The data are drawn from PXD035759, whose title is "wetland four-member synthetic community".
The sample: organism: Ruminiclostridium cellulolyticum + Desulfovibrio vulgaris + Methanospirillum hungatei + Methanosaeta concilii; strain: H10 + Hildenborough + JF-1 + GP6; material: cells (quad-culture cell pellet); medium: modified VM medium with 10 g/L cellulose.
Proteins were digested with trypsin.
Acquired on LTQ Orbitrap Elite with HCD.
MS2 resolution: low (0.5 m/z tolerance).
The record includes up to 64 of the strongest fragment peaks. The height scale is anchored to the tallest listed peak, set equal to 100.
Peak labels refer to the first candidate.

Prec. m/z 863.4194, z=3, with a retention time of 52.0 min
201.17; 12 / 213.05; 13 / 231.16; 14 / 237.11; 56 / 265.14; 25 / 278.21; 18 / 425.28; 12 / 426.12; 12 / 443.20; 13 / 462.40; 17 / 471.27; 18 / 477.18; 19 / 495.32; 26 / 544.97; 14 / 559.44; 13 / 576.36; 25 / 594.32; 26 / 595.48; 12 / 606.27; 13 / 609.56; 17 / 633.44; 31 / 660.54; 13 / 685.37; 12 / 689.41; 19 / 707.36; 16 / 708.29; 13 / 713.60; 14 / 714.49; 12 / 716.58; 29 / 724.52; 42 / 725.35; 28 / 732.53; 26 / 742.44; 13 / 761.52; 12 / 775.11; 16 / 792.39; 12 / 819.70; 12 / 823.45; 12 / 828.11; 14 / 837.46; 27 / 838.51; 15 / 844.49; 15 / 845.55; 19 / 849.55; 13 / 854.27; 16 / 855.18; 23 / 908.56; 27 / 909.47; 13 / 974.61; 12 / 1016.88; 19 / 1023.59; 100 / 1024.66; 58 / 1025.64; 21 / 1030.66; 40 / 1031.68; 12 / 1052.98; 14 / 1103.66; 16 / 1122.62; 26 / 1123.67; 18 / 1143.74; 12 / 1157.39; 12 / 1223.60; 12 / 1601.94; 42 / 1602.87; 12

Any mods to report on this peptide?
None to report.

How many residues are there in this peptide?
23 residues long.

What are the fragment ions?
  278.21 y2
  462.40 y4
  724.52 y6
  837.46 y7
  908.56 y8
  1023.59 y9
  1122.62 y10
  1223.60 y11
  265.14 b2
  495.32 b4
  594.32 b5
  660.54 y12-H2O 2+
  761.52 y14-H2O 2+
  477.18 b4-H2O
  576.36 b5-H2O
  689.41 b6-H2O
  237.11 a2
  707.36 b6 or y6-NH3
  595.48 b5 isotope
  838.51 y7 isotope
  909.47 y8 isotope
  1024.66 y9 isotope
  1123.67 y10 isotope

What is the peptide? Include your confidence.
  TYTEVLDLNSDNTVDAIDFAIMK (0.99)